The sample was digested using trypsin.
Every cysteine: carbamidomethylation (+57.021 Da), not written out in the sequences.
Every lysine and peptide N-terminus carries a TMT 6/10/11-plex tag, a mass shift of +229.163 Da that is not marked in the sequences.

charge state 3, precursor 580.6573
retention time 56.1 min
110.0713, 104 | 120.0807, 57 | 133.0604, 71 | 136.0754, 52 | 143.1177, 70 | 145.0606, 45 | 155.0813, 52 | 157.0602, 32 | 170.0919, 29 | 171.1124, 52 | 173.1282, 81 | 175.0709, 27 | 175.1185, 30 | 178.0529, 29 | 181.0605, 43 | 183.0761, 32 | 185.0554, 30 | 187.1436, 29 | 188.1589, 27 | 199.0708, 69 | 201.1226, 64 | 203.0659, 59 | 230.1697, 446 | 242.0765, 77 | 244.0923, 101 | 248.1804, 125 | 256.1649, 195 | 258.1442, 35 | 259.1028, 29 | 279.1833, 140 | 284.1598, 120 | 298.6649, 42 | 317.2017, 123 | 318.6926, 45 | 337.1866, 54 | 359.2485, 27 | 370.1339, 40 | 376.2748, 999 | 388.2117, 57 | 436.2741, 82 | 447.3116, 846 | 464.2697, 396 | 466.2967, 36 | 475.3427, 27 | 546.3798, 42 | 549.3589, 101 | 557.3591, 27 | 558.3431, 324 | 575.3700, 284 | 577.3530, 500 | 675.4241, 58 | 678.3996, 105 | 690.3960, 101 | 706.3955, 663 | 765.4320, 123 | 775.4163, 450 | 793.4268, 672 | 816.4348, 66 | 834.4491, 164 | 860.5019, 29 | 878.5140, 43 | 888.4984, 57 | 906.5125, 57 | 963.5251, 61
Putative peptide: SFLESLGSDQAK, 99%
Modifications: only the fixed ones; Theoretical neutral mass: 1738.9507 Da; Backbone bonds with an ion: 11 of 11; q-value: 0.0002
Peak labels:
110.0713, 104 = unknown | 120.0807, 57 = F immonium | 133.0604, 71 = unknown | 136.0754, 52 = unknown | 143.1177, 70 = int(LG-CO) | 145.0606, 45 = int(GS) | 155.0813, 52 = unknown | 157.0602, 32 = unknown | 170.0919, 29 = unknown | 171.1124, 52 = int(LG) | 173.1282, 81 = int(SL-CO) | 175.0709, 27 = int(SD-CO) | 175.1185, 30 = unknown | 178.0529, 29 = unknown | 181.0605, 43 = unknown | 183.0761, 32 = unknown | 185.0554, 30 = int(SD-H2O) | 187.1436, 29 = unknown | 188.1589, 27 = unknown | 199.0708, 69 = unknown | 201.1226, 64 = int(SL) | 203.0659, 59 = int(SD) | 230.1697, 446 = tag ion | 242.0765, 77 = unknown | 244.0923, 101 = int(DQ) | 248.1804, 125 = unknown | 256.1649, 195 = unknown | 258.1442, 35 = int(SLG) | 259.1028, 29 = unknown | 279.1833, 140 = unknown | 284.1598, 120 = unknown | 298.6649, 42 = unknown | 317.2017, 123 = b1 | 318.6926, 45 = unknown | 337.1866, 54 = y4-NH3 2+ | 359.2485, 27 = y1-NH3 | 370.1339, 40 = unknown | 376.2748, 999 = y1 | 388.2117, 57 = unknown | 436.2741, 82 = a2 | 447.3116, 846 = y2 | 464.2697, 396 = b2 | 466.2967, 36 = unknown | 475.3427, 27 = unknown | 546.3798, 42 = unknown | 549.3589, 101 = a3 | 557.3591, 27 = y3-H2O | 558.3431, 324 = y3-NH3 | 575.3700, 284 = y3 | 577.3530, 500 = b3 | 675.4241, 58 = unknown | 678.3996, 105 = a4 | 690.3960, 101 = y4 | 706.3955, 663 = b4 | 765.4320, 123 = a5 | 775.4163, 450 = b5-H2O | 793.4268, 672 = b5 | 816.4348, 66 = y6-H2O | 834.4491, 164 = y6 | 860.5019, 29 = unknown | 878.5140, 43 = a6 | 888.4984, 57 = b6-H2O | 906.5125, 57 = b6 | 963.5251, 61 = b7